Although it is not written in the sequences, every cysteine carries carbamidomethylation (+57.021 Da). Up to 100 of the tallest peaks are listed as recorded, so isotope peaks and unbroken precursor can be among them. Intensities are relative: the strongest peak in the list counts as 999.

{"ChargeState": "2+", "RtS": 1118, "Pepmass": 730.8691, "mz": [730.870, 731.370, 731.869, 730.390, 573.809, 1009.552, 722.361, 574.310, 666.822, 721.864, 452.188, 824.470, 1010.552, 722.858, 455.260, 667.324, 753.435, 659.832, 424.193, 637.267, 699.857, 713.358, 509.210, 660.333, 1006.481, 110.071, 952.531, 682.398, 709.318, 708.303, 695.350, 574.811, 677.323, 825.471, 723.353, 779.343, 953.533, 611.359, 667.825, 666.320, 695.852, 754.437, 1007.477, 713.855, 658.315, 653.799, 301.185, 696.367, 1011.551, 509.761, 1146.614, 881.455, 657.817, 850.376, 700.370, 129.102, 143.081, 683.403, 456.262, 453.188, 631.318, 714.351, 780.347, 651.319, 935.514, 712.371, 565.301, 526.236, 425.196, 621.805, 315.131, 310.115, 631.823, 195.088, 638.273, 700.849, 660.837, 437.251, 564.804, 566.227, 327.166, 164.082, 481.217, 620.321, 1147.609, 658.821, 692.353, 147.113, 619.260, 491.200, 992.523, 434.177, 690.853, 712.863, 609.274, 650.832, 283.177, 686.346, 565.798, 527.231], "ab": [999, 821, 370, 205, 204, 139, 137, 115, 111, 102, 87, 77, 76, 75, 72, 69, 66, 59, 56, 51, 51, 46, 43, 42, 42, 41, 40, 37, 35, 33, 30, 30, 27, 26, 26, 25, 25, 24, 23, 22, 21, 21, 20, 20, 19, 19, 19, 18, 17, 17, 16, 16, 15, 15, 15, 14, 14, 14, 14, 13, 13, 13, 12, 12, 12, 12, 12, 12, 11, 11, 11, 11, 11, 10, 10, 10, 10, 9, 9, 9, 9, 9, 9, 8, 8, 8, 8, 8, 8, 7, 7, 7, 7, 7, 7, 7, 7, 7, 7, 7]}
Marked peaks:
y1 +K	147.113
y3 +PG	301.185
y5 +PG	455.260
y6 +R	611.359
y7 +A	682.398
y8 +A	753.435
y9 +A	824.470
y10 +Q	952.531
y11 +G	1009.552
y12 +H	1146.614
y12 2+	573.809
y13 2+ +D	631.318
y14 2+ +G	659.832
y15 2+ +A	695.350
b2 +AA	143.081
b4 +GD	315.131
b5 +H	452.188
b6 +G	509.210
b7 +Q	637.267
b8 +A	708.303
b9 +A	779.343
b10 +A	850.376
b11 +R	1006.481
b15 2+	657.817
y1-H2O	129.102
y3-H2O	283.177
y11-NH3	992.523
y12-NH3 2+	565.301
y14-H2O 2+	650.832
y14-NH3 2+	651.319
y15-H2O 2+	686.346
b5-H2O	434.177
b6-H2O	491.200
b7-H2O	619.260
a5	424.193
a6	481.217
a7	609.274
p-H2O 2+	721.864
p-NH3 2+	722.361
p 2+	730.870
internal HG	195.088
internal GDH	310.115
immonium H	110.071
a5 isotope	425.196
b5 isotope	453.188
y5 isotope	456.262
y12-NH3 2+ isotope	565.798
y12 2+ isotope	574.310
y12 2+ 2nd isotope	574.811
y13 2+ isotope	631.823
b7 isotope	638.273
b15 2+ isotope	658.315
b15 2+ 2nd isotope	658.821
y14 2+ isotope	660.333
y14 2+ 2nd isotope	660.837
y7 isotope	683.403
y15 2+ isotope	695.852
p-NH3 2+ isotope	722.858
p-NH3 2+ 2nd isotope	723.353
p 2+ isotope	731.370
p 2+ 2nd isotope	731.869
y8 isotope	754.437
b9 isotope	780.347
y9 isotope	825.471
y10 isotope	953.533
b11 isotope	1007.477
y11 isotope	1010.552
y11 2nd isotope	1011.551
y12 isotope	1147.609
Leading candidate: AAGDHGQAAARPGPGK
Certainty: 99%
Could also be: none in contention
Modified residues: none
Calculated mass: 1459.7280 Da
Precursor error: -3.0 ppm
Share of listed intensity explained: 84%
Organism: Homo sapiens
Order not fixed by the main ion series: P12-G13, P14-G15

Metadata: The sample originates from Homo sapiens. Experimental condition: material: cell line; strain: PEO4. The digesting enzyme was trypsin. These are HCD spectra.